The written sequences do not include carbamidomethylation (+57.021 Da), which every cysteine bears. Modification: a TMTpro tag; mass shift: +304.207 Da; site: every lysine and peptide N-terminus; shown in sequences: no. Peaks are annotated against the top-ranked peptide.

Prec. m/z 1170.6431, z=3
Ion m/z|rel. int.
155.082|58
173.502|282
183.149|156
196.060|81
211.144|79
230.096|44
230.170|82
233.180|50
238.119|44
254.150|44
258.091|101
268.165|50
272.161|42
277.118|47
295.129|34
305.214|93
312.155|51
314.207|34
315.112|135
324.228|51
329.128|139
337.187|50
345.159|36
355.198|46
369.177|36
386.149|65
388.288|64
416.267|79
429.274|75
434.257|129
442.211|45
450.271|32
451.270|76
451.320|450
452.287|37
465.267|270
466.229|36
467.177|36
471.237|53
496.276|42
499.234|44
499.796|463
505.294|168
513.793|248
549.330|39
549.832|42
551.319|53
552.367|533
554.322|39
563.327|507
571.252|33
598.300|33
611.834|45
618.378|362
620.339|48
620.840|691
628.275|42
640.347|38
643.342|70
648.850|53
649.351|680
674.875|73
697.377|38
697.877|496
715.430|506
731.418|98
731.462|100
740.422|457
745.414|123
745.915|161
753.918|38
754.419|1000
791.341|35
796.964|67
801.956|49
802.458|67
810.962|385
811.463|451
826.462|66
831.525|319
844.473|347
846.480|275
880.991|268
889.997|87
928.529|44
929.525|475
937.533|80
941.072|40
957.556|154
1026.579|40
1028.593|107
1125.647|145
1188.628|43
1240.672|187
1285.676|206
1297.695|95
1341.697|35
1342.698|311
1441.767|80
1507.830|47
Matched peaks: 451.320 y1 | 552.367 y2 | 715.430 y3 | 844.473 y4 | 957.556 y5 | 1028.593 y6 | 1188.628 y7 | 1285.676 y8 | 643.342 y8(2+) | 1342.698 y9 | 1441.767 y10 | 434.257 b1 | 505.294 b2 | 618.378 b3 | 731.462 b4 | 826.462 y4-18 | 929.525 b6-64 | 1026.579 b7-64 | 1125.647 b8-64 | 1240.672 b9-64 | 1297.695 b10-64 | 1507.830 b12-64 | 254.150 int(VGP) | 268.165 int(GPI) | 272.161 int(LAS) | 312.155 int(DPV) | 314.207 int(SLL) | 315.112 int(GPC) | 324.228 int(PIL) | 329.128 int(PCA) | 345.159 int(CAL) | 369.177 int(PVDG) | 386.149 int(GPCA) | 442.211 int(PCAL) | 466.229 int(PVDGP) | 571.252 int(PCALE) | 305.214 tag ion
Plausible peptides:
  EALLM[Oxidation]DPVDGPILASLLVGPCALEYTK - 98%
Calculated mass: 3508.9058 Da; Mass error: +0.5 ppm; Cleavages seen: 14 of 26; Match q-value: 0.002; Precursor neutral mass: 3508.907 Da; Residues the ladder does not order: M5-L17

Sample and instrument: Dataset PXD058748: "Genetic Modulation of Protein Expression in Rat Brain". The material is from Rattus norvegicus. Conditions of this sample: material: whole brain. The digestion used trypsin. The measurements used Orbitrap Fusion as the mass spectrometer and HCD for fragmentation.